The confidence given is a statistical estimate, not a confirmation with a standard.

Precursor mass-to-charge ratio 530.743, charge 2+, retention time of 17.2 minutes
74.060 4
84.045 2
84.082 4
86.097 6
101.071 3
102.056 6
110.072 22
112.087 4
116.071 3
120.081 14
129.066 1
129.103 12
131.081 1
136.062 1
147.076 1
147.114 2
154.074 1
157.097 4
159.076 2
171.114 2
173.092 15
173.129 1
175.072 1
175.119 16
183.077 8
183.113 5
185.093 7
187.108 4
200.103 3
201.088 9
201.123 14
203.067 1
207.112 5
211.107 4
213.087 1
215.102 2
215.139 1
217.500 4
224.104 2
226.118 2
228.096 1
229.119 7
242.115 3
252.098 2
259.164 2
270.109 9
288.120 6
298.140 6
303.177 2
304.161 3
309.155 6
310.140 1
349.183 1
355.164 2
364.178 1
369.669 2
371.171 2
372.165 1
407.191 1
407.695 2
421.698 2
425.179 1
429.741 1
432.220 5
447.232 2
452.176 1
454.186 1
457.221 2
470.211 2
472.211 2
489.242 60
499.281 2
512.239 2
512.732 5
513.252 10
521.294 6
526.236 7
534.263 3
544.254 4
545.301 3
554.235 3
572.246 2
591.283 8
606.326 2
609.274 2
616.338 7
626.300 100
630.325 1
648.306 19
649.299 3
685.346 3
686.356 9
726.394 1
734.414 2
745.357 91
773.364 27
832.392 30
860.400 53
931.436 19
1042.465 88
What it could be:
#1 EASFHGQER | confident, 99%
Modifications: none | Monoisotopic mass: 1059.4734 Da | Backbone bonds with an ion: 8 of 8 | Protein match: Telomere-associated protein RIF1 (RIF1, Q5UIP0) | Precursor neutral mass: 1059.471 Da
Annotated peaks: y1 175.12, y2 304.16, y3 432.22, y4 489.24, y5 626.30, y6 773.36, y7 860.40, y8 931.44, b2 201.09, b3 288.12, b5 572.25, y4-NH3 472.21, y5-NH3 609.27, y7-H2O(2+) 421.70, y8-H2O(2+) 457.22, b2-H2O 183.08, b3-H2O 270.11, b5-H2O 554.24, a1 102.06, a2 173.09, a5 544.25, AS-CO internal 131.08, AS internal 159.08, SFH internal 372.17, FHGQ internal 470.21, immonium E-H2O 84.05, immonium Q 101.07, immonium H 110.07, immonium R-NH3 112.09, immonium F 120.08

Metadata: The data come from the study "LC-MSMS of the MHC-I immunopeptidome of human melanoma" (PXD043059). The sample originates from Homo sapiens. Sample details: extract: MHC class I immunoprecipitated peptides. Protease digestion: not performed. The data come from orbitrap.